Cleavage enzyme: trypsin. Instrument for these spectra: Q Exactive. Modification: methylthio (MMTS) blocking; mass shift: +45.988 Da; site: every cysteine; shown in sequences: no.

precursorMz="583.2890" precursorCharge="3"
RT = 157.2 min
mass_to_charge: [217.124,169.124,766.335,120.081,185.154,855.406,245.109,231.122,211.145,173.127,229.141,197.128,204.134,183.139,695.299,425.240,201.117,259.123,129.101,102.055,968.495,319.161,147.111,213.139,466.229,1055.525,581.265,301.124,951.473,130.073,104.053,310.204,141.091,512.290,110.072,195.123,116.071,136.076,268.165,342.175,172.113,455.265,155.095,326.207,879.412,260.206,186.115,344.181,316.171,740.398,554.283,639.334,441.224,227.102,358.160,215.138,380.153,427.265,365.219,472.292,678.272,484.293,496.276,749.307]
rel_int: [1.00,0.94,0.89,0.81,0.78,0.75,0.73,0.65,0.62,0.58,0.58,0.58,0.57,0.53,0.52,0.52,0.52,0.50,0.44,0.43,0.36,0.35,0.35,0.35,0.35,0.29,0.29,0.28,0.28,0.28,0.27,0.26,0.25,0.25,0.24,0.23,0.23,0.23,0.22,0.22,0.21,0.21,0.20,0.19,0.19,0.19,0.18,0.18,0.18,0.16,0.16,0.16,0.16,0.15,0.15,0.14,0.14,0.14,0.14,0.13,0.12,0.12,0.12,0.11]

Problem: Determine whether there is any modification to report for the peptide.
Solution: No modifications to list.

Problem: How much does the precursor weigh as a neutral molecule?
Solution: The value is 1746.845 Da, the product of (m/z − 1.00728) and 3.

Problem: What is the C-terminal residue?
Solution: It is lysine (K).

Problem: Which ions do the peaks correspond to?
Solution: 147.111 y1 +K, 204.134 y2 +G, 319.161 y3 +D, 466.229 y4 +F, 695.299 y6 +ND, 766.335 y7 +A, 879.412 y8 +L, 316.171 b3 +MLA, 512.290 b5 +PV, 740.398 b7 +ID, 129.101 y1-H2O, 678.272 y6-NH3, 749.307 y7-NH3, 484.293 a5, 268.165 internal APV, 358.160 internal IDE, 425.240 internal PVID, 554.283 internal PVIDE, 102.055 immonium E, 104.053 immonium M, 120.081 immonium F

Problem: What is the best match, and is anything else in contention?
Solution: MLAPVIDELANDFDGK - secure

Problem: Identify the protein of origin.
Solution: Thioredoxin (trxA, A0A610M288), residues 34 to 49.